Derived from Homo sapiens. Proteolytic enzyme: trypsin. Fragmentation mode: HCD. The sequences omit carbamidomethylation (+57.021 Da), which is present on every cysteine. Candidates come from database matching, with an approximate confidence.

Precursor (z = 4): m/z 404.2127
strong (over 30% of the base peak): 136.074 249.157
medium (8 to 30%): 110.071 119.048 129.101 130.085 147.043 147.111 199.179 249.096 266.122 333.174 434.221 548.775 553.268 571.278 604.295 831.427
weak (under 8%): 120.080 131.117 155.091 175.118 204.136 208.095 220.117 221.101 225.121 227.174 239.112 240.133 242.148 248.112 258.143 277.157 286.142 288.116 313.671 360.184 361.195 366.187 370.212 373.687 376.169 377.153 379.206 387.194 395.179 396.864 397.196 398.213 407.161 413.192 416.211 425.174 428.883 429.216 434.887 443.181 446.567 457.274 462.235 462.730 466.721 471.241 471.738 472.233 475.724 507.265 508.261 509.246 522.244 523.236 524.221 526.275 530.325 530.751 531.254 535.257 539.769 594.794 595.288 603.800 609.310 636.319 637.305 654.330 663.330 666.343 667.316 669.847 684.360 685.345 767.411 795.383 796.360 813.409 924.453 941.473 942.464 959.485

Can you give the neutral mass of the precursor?
First m/z − 1.00728, then × 4: 1612.822 Da.

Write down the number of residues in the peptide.
Residue count: 13.

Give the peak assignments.
136.074 imm. Y, 249.157 a2, 110.071 imm. H, 434.221 y4, 571.278 y5, 199.179 LL-CO internal, 548.775 y9++, 129.101 y1-H2O, 831.427 y7, 266.122 QH internal, 147.111 y1, 130.085 y1-NH3, 604.295 y10-NH3++, 553.268 y5-H2O, 333.174 y3, 471.738 y8-NH3++, 221.101 HT-H2O internal, 242.148 LQ internal, 425.174 HTGE internal, 539.769 y9-H2O++, 684.360 y6, 603.800 y10-H2O++, 942.464 y8-NH3, 120.080 imm. F, 471.241 y8-H2O++, 959.485 y8, 286.142 y5++, 526.275 HQFI internal, 379.206 LQH internal, 239.112 HT internal, 416.211 y4-H2O, 366.187 y9+++, 227.174 LL internal, 258.143 y2-H2O, 941.473 y8-H2O, 446.567 y11+++, 413.192 HQF internal, 669.847 b11++, 507.265 LQHQ internal, 288.116 TGE internal, 398.213 FIH internal

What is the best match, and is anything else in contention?
YLLQHQFIHTGEK, probability 0.99

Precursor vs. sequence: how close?
Taking 404.2163 as the calculated m/z, the error equals -9.0 ppm.